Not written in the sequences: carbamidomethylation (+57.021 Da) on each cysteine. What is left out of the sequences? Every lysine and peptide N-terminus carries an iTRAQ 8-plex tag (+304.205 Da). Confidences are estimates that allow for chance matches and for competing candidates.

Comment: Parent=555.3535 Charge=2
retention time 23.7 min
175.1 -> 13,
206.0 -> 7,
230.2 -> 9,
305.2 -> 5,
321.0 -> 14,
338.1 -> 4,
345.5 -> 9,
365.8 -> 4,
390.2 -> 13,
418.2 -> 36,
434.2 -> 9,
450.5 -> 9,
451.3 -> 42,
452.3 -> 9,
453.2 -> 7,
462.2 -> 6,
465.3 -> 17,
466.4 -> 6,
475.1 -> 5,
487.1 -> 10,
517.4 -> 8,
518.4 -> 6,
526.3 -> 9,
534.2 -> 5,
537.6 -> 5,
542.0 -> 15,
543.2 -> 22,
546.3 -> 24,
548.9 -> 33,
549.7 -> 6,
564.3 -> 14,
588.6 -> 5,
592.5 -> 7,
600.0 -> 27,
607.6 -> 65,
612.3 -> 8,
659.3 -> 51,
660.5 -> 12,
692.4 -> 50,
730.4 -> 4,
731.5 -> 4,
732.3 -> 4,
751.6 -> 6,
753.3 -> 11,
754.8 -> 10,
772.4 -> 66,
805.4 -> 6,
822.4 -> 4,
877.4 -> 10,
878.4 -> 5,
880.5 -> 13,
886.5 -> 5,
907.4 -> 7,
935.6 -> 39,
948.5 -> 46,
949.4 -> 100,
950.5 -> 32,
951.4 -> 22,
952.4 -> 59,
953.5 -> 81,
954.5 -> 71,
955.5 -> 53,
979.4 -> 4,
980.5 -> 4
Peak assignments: 175.1 = y1; 338.1 = y2; 451.3 = y3; 564.3 = y4; 692.4 = y6; 418.2 = b1; 659.3 = b4; 772.4 = b5; 935.6 = b6; 321.0 = y2-NH3; 434.2 = y3-NH3; 390.2 = a1; 452.3 = y3 13C; 660.5 = b4 13C
First choice: IGALLYR
Assignment confidence: very high, 99%
PTMs: only the fixed ones | Molecular formula: C45[13C]7H88N13[15N]O12 | Monoisotopic mass: 1108.6911 Da | Mass error: +1.2 ppm | Matched intensity: 29% | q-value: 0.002 | Protein match: Clathrin heavy chain (CHC1, P22137) | Residues: 1516-1522

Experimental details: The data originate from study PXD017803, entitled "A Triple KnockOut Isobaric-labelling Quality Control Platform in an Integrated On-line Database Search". Species sampled: Saccharomyces cerevisiae. Cleavage enzyme: trypsin. Peptide fragmentation: CID. Fragment tolerance: 0.5 m/z.